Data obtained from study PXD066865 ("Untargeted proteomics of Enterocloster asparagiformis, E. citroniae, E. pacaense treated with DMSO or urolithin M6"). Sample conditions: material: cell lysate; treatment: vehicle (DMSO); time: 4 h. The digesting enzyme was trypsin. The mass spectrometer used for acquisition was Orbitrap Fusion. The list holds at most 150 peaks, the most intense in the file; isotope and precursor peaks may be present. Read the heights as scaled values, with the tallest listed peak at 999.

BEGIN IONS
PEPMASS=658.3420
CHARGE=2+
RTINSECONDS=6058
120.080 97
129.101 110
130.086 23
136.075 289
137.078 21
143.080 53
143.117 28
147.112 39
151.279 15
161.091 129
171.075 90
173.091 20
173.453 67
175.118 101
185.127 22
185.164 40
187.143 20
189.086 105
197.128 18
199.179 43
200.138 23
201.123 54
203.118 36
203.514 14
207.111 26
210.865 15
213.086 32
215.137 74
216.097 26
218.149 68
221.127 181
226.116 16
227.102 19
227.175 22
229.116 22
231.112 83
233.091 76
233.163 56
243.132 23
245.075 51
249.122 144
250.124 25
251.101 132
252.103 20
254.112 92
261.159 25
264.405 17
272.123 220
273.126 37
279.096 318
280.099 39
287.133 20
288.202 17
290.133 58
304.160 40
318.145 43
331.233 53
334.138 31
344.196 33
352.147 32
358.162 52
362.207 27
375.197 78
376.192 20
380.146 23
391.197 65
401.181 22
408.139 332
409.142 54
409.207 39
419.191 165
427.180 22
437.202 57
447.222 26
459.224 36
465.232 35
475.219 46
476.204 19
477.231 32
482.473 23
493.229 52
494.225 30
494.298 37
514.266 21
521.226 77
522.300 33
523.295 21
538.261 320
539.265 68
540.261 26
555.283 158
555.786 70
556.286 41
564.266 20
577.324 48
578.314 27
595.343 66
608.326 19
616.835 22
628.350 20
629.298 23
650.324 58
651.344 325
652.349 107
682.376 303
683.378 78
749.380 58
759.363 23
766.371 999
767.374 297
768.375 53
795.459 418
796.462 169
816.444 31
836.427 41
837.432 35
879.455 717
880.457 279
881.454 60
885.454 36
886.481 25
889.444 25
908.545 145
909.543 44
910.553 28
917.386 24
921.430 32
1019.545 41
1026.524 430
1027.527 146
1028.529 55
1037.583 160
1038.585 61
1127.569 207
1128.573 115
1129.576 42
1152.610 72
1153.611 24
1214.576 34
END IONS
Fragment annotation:
| m/z | ion |
|---|---|
| 129.101 | y1-H2O |
| 130.086 | y1-NH3 |
| 136.075 | immonium Y |
| 137.078 | immonium Y iso1 |
| 147.112 | y1 |
| 200.138 | y2-H2O |
| 201.123 | y2-NH3 |
| 218.149 | y2 |
| 251.101 | a2 |
| 252.103 | a2 iso1 |
| 279.096 | b2 |
| 280.099 | b2 iso1 |
| 331.233 | y3 |
| 334.138 | internal-STY-H2O |
| 352.147 | internal-STY |
| 358.162 | internal-DEI |
| 380.146 | a3 |
| 408.139 | b3 |
| 409.142 | b3 iso1 |
| 465.232 | internal-LSTY |
| 493.229 | a4 |
| 494.298 | y4 |
| 521.226 | b4 |
| 578.314 | y5-NH3 |
| 595.343 | y5 |
| 682.376 | y6 |
| 683.378 | y6 iso1 |
| 795.459 | y7 |
| 796.462 | y7 iso1 |
| 908.545 | y8 |
| 909.543 | y8 iso1 |
| 910.553 | y8 iso2 |
| 1037.583 | y9 |
| 1038.585 | y9 iso1 |
| 1152.610 | y10 |
| 1153.611 | y10 iso1 |
Proposed peptide: YDEILSTYIAK
Estimated probability: 99%
Modified residues: none | Formula: C61H94N12O20 | Calculated monoisotopic mass: 1314.6707 Da | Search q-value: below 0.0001 | Organism: Enterocloster hominis | Order taken from the database: none
Probably co-isolated: TSTFLDIYAER (2+), giving y1 175.118, b2 189.086, b3 290.133, y2 304.160, y3 375.197, b4 437.202, y4 538.261, y5 651.344, y6 766.371, y7 879.455, y8 1026.524, y9 1127.569